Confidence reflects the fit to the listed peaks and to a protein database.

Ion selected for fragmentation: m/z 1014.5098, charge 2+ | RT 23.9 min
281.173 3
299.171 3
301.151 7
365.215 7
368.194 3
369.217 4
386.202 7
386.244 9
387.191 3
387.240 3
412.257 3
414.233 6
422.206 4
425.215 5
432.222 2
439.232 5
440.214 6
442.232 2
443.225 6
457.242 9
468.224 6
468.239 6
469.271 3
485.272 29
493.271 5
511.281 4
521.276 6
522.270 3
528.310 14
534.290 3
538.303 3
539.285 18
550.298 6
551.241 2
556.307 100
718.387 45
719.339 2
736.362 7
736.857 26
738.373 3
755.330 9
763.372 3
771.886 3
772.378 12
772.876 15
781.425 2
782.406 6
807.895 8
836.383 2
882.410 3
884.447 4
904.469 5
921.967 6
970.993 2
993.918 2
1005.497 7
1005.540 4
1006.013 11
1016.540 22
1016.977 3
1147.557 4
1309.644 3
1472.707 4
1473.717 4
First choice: VSNIAAPQ(+0.98)TGGQGQPAGGAFAK - 35%; or VSNIAAPQTGGQGQ(+0.98)PAGGAFAK - 30%; or VSNIAAPQTGGQ(+0.98)GQPAGGAFAK - 25%
The doubt is over which residue is modified.
Peaks accounted for, assuming the first:
281.173 3 ?
299.171 3 internal NIA
301.151 7 b3
365.215 7 y3
368.194 3 ?
369.217 4 ?
386.202 7 internal SNIA
386.244 9 ?
387.191 3 ?
387.240 3 ?
412.257 3 ?
414.233 6 b4
422.206 4 ?
425.215 5 ?
432.222 2 ?
439.232 5 ?
440.214 6 ?
442.232 2 ?
443.225 6 ?
457.242 9 ?
468.224 6 ?
468.239 6 b5-17
469.271 3 ?
485.272 29 b5
493.271 5 y5
511.281 4 ?
521.276 6 ?
522.270 3 ?
528.310 14 a6
534.290 3 ?
538.303 3 b6-18
539.285 18 b6-17
550.298 6 y6
551.241 2 ?
556.307 100 b6
718.387 45 y8
719.339 2 ?
736.362 7 ?
736.857 26 y16^2
738.373 3 ?
755.330 9 ?
763.372 3 y17-18^2
771.886 3 ?
772.378 12 y17^2
772.876 15 y17^2 isotope
781.425 2 ?
782.406 6 b8
807.895 8 y18^2
836.383 2 ?
882.410 3 ?
884.447 4 ?
904.469 5 ?
921.967 6 ?
970.993 2 ?
993.918 2 ?
1005.497 7 prec-18^2
1005.540 4 ?
1006.013 11 ?
1016.540 22 ?
1016.977 3 ?
1147.557 4 ?
1309.644 3 ?
1472.707 4 y16
1473.717 4 y16 isotope

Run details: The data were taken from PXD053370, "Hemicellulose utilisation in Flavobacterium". Biological source: Flavobacterium sp. F52. Sample conditions: strain: DSM2064 (UW101); material: whole cells; medium: minimal A medium with glucose. The digestion used trypsin. MS instrument: Orbitrap Fusion.